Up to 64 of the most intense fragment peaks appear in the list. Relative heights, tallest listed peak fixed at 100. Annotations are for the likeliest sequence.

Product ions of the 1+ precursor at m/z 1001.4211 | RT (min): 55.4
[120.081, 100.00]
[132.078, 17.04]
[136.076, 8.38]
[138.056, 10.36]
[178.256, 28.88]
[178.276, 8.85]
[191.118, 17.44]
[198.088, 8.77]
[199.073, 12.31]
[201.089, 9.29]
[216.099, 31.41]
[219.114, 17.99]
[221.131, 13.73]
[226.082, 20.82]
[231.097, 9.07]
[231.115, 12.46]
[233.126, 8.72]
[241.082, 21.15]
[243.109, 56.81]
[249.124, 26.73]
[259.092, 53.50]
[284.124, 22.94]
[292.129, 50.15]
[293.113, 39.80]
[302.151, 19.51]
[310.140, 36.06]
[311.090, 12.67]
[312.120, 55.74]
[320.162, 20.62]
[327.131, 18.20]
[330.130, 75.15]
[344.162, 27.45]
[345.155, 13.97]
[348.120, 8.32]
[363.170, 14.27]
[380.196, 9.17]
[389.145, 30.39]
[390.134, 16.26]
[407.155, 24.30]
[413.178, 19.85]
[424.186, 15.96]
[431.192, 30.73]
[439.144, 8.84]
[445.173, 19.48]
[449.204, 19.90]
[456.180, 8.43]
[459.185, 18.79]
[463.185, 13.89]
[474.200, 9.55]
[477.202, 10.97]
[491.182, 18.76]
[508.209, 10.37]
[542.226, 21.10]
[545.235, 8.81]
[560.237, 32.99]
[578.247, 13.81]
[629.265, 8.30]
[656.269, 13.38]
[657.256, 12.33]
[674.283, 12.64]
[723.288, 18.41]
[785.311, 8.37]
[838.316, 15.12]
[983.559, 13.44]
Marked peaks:
- y(2) +QY, 310.140
- y(3) +N, 424.186
- b(2) +EE, 259.092
- b(3) +A, 330.130
- b(4) +F, 477.202
- b(5) +T, 578.247
- y(2)-H2O, 292.129
- y(4)-NH3, 508.209
- b(4)-H2O, 459.185
- b(5)-H2O, 560.237
- b(6)-H2O, 674.283
- a(2), 231.097
- a(4), 449.204
- internal AFT-H2O, 302.151
- internal AFT, 320.162
- internal FTN-H2O, 345.155
- internal FTN, 363.170
- imm. F, 120.081
- imm. Y, 136.076
Sequence: EEAFTNQY
Estimated confidence: 0.99
Modified residues: none | Error: +0.0 ppm | Share of listed intensity explained: 39% | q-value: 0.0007 | Protein: Histone-lysine N-methyltransferase SETD5 (SETD5, Q9C0A6) | Residues: 218-225 | Organism: Homo sapiens | Neutral mass: 1000.414 Da | Stretches of unproven order: Q7-Y8

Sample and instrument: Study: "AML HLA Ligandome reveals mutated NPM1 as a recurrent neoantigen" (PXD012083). Sample origin: Homo sapiens. Experimental condition: clinical group: acute myeloid leukemia; extract: HLA-bound peptides (immunoprecipitation). Digestion enzyme: none used. The method of fragmentation was HCD.